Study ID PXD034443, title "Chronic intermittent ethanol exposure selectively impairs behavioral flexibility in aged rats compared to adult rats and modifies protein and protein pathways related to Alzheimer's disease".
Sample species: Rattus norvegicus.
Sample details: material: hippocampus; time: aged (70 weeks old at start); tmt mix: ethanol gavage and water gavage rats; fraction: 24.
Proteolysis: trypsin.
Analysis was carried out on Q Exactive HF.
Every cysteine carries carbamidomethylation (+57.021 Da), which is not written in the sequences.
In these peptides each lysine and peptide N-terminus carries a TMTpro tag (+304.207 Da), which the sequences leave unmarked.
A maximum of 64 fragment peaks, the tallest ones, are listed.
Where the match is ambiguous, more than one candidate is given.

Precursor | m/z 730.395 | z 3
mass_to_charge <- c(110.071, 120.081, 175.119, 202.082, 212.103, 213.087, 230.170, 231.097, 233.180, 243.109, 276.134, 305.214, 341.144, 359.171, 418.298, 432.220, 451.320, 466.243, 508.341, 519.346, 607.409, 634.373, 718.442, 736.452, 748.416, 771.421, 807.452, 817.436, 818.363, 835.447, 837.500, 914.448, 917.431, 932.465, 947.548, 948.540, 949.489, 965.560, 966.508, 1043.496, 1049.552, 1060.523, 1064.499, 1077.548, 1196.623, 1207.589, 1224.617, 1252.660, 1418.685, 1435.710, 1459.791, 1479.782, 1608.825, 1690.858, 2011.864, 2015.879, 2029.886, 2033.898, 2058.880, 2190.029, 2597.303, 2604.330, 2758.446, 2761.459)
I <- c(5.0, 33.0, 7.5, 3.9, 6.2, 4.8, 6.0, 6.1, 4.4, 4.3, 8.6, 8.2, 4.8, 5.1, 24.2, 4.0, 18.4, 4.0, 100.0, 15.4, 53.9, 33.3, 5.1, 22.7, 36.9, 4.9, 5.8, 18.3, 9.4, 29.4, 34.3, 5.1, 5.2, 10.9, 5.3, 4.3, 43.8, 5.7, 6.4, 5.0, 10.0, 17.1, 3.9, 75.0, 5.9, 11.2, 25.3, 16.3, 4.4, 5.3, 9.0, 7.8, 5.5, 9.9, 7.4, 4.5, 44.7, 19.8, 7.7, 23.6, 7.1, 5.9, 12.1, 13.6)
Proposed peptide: LTDNSNQFQTEVGK
Reliability: 99%
Molecular formula: C82[13C]14H155N21[15N]4O32
Theoretical neutral mass: 2188.1621 Da
Bond coverage: 13 of 13
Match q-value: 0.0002
Protein match: Integrin beta (Itgb2, A0A9K3Y824)
Taxon: Rattus norvegicus
Observed mass: 2188.163 Da
Annotated peaks:
120.081,Imm-F
202.082,int NS
213.087,int TE-H2O
231.097,int TE
243.109,int NQ
276.134,int QF
305.214,cleaved tag
418.298,b1
451.320,y1
508.341,y2
519.346,b2
607.409,y3
634.373,b3
718.442,y4-H2O
736.452,y4
748.416,b4
807.452,a5
817.436,b5-H2O
835.447,b5
837.500,y5
932.465,b6-NH3
947.548,y6-H2O
948.540,y6-NH3
949.489,b6
965.560,y6
1049.552,a7
1060.523,b7-NH3
1077.548,b7
1196.623,a8
1207.589,b8-NH3
1224.617,b8
1435.710,b10-H2O